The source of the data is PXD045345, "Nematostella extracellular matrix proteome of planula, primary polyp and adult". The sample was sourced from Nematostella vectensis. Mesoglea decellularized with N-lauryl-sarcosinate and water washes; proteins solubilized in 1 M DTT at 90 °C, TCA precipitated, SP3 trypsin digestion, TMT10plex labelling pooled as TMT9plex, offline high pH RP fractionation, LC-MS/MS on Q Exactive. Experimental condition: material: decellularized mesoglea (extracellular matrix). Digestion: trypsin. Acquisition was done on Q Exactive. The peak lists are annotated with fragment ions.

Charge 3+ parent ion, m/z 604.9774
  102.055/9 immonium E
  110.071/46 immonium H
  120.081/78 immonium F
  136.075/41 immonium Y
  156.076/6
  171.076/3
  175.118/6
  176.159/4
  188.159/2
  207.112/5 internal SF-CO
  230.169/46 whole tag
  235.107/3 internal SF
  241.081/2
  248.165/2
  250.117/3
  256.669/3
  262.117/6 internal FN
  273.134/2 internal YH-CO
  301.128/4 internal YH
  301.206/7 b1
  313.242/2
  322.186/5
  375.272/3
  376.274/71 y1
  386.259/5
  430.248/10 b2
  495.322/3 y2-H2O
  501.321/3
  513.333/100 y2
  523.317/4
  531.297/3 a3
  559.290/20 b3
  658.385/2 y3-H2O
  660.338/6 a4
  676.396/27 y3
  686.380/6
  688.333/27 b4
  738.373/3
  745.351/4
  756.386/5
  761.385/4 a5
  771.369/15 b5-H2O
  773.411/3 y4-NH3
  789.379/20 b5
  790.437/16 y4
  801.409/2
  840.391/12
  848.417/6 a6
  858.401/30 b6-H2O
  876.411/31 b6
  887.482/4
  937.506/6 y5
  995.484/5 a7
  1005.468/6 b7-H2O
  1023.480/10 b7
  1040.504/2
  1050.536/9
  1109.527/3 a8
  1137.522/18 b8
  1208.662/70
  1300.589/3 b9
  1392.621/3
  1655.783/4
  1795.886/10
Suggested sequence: (+229.16)-AEEETSFNYHK(+229.16)
Confidence: almost certain, 99%
Modifications: a TMT 6/10/11-plex tag on the N-terminus and a TMT 6/10/11-plex tag on K11; Chemical formula: C75[13C]8H123N17[15N]2O26; Theoretical neutral mass: 1811.9096 Da; Precursor error: +0.4 ppm; Matched intensity: 79%; Neutral mass: 1811.910 Da